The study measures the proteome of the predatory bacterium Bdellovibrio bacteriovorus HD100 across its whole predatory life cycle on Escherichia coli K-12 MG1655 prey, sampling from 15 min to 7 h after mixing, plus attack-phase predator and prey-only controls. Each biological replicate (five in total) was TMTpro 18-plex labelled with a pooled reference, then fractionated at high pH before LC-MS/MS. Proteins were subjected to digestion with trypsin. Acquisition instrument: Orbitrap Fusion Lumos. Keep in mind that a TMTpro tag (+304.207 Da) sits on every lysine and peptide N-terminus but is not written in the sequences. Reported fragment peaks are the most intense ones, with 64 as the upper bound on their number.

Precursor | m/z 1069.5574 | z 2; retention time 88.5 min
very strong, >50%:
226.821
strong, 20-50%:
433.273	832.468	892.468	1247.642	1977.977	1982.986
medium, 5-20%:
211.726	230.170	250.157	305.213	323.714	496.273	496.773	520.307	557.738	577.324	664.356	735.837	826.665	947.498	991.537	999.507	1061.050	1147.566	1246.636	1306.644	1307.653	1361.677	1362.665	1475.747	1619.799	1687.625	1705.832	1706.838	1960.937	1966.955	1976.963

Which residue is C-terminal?
The residue is arginine (R).

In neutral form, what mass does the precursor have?
Neutral mass: 2137.100 Da; formula: (m/z − 1.00728) × 2.

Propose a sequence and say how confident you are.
{"QSGSLDVAEDMLALASAR": "high"}

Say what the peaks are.
y8 832.468
b6 892.468
b1 433.273
y12 iso1 1247.642
p-NH3++ 1061.050
y12 1246.636
b7 991.537
y17 iso1 1706.838
b10 iso1 1307.653
y17 1705.832
y11 1147.566
b3 577.324
b2 520.307
b4 664.356
y13 1361.677
y9 947.498
b10 1306.644
tag ion 305.213

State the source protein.
Uncharacterized protein (Bd0075, Q6MRK3), residues 911 to 928.

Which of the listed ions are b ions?
b1, b2, b3, b4, b6, b7 and b10.

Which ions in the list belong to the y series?
y8, y9, y11, y12, y13 and y17.

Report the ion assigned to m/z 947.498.
That's y9 at m/z 947.498, in other words the last 9 residues (DMLALASAR), charge 1+.